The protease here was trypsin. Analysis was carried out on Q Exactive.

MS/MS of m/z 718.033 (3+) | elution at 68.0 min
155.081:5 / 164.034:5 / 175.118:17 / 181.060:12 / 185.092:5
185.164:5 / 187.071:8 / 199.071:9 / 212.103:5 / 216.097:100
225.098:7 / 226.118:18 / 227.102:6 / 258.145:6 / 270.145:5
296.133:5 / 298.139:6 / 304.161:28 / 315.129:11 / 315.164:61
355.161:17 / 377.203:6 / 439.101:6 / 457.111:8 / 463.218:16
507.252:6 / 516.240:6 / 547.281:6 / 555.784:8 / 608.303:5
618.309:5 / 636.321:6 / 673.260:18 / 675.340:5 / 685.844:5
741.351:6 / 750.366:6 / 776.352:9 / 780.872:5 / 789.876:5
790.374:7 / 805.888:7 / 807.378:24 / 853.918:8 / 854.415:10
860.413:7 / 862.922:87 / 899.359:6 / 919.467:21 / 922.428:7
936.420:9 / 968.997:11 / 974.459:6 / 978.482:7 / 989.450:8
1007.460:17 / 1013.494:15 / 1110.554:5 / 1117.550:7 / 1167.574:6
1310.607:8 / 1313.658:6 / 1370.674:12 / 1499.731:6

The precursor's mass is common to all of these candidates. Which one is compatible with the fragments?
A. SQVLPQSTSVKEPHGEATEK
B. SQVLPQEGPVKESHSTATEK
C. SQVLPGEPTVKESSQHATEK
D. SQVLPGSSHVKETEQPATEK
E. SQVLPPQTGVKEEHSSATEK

B
b and y ions matched in the spectrum: 8 for A, 15 for B, 6 for C, 6 for D and 6 for E.

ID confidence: high
Fragment assignments: internal GP = 155.08 | internal EG = 187.07 | b2-NH3 = 199.07 | b2 = 216.10 | internal SH = 225.10 | internal PQ = 226.12 | y2-H2O = 258.15 | b3-NH3 = 298.14 | internal QEG = 315.13 | b3 = 315.16 | internal PQE = 355.16 | y3 = 377.20 | internal PQEGPV = 608.30 | y6-H2O = 618.31 | y6 = 636.32 | y13 2+ = 685.84 | y14-H2O 2+ = 741.35 | y14 2+ = 750.37 | y15-NH3 2+ = 805.89 | y16-H2O 2+ = 853.92 | y16-NH3 2+ = 854.42 | y8 = 860.41 | y16 2+ = 862.92 | y17 2+ = 919.47 | y18 2+ = 969.00 | y9 = 989.45 | y10 = 1117.55 | y12 = 1313.66 | y13 = 1370.67 | y14 = 1499.73